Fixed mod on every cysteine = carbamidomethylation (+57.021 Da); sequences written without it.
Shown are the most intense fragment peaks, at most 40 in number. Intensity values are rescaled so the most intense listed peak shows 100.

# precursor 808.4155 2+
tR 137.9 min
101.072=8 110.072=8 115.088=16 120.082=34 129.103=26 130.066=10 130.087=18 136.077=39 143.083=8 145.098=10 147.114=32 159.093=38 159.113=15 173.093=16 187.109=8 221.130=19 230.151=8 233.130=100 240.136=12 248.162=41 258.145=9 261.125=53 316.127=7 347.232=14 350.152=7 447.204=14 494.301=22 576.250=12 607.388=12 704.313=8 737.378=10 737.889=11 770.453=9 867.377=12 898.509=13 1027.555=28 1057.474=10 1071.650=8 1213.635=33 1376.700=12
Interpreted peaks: 101.072 -> Imm-Q; 115.088 -> a2; 120.082 -> Imm-F; 129.103 -> y1-H2O; 130.087 -> y1-NH3; 136.077 -> Imm-Y; 143.083 -> b2; 147.114 -> y1; 159.093 -> Imm-W; 230.151 -> y2-H2O; 233.130 -> int PY-CO; 240.136 -> b3; 248.162 -> y2; 261.125 -> int PY; 347.232 -> y3; 350.152 -> int YW; 447.204 -> int PYW; 494.301 -> y4; 576.250 -> int PYWE; 607.388 -> y5; 704.313 -> int PYWEQ; 737.378 -> y11++; 770.453 -> y6; 867.377 -> int PYWEQY; 898.509 -> y7; 1027.555 -> y8; 1213.635 -> y9; 1376.700 -> y10
Best match: AAPYWEQYLFVTK
Confidence: firm, 99%
Calculated monoisotopic mass: 1614.8082 Da; Cleavages seen: 11 of 12; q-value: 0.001; Precursor neutral mass: 1614.816 Da; Residues the ladder does not order: none

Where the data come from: The biological material was derived from Candida albicans. Proteolytic enzyme: trypsin. Acquisition details: instrument LTQ Orbitrap Elite, fragmentation HCD.